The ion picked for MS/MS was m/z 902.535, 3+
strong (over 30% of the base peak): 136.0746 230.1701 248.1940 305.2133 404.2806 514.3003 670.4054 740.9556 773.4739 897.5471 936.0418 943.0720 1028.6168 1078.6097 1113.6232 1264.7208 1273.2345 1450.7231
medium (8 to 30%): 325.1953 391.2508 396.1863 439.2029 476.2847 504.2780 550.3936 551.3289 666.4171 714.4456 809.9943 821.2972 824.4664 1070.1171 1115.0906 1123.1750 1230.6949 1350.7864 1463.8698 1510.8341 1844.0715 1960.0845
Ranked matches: {"[+304.2071]-VIQQGNRPGLIYNIGIDVK[+304.2071]": 0.90}
Mods: a TMTpro tag on the N-terminus and a TMTpro tag on K19; Elemental formula: C110[13C]14H207N29[15N]4O33; Monoisotopic mass: 2704.5885 Da; Matched intensity: 35%; Bond coverage: 5 of 18; From protein: Intermembrane lipid transfer protein VPS13D (VPS13D, Q5THJ4); Residues: 3367-3385; Residues whose order the peaks leave open: I2-Q4, G5-I11, Y12-I14, G15-D17, V18-K19
Peak annotations: 136.0746 -> Imm-Y; 305.2133 -> intact tag; 404.2806 -> b1; 504.2780 -> LIYN internal; 550.3936 -> y2; 740.9556 -> b11^2+; 773.4739 -> b4; 936.0418 -> b14^2+; 1070.1171 -> b17-NH3^2+; 1078.6097 -> b17^2+; 1350.7864 -> b10-NH3; 1463.8698 -> b11-NH3

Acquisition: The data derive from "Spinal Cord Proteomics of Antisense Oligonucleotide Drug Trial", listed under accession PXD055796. The sample analysed here came from Homo sapiens. Sample details: run type: fraction series; material: spinal cord tissue; extract: high-pH reversed-phase peptide fraction; fraction: 28. Digested with trypsin. The fragmentation method was HCD, and the measurements were made on Orbitrap Astral.